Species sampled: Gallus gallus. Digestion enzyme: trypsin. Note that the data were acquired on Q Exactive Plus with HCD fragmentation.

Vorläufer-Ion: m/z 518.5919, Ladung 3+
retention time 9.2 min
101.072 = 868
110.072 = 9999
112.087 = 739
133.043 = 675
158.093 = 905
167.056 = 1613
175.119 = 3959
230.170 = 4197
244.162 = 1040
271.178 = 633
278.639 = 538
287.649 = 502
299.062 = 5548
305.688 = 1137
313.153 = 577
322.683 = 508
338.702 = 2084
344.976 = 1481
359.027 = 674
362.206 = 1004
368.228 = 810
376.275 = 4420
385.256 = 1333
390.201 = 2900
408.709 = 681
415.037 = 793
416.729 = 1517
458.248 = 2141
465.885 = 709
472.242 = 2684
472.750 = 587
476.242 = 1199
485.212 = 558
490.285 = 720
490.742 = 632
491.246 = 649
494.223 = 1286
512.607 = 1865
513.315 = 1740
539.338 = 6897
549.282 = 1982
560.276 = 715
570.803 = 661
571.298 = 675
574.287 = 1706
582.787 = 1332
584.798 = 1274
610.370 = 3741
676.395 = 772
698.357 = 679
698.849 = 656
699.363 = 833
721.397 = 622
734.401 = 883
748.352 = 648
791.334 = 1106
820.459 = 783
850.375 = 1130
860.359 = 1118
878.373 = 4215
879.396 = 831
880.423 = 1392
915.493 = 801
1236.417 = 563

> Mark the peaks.
y1	376.275
y2	539.338
y3	676.395
y3++	338.702
y5	820.459
y6++	490.742
y8++	582.787
b1	390.201
b3	574.287
b5	791.334
b6	878.373
b6-H2O	860.359
a1	362.206
a6	850.375
Imm-H	110.072
Imm-C(cam)	133.043
whole tag	230.170
y6++ isotope	491.246

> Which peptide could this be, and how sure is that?
[TMT6plex]-C[Carbamidomethyl]PSC[Carbamidomethyl]GSHYK[TMT6plex]
Chance of being right: 0.99

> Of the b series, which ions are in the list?
b1, b3, b5 and b6.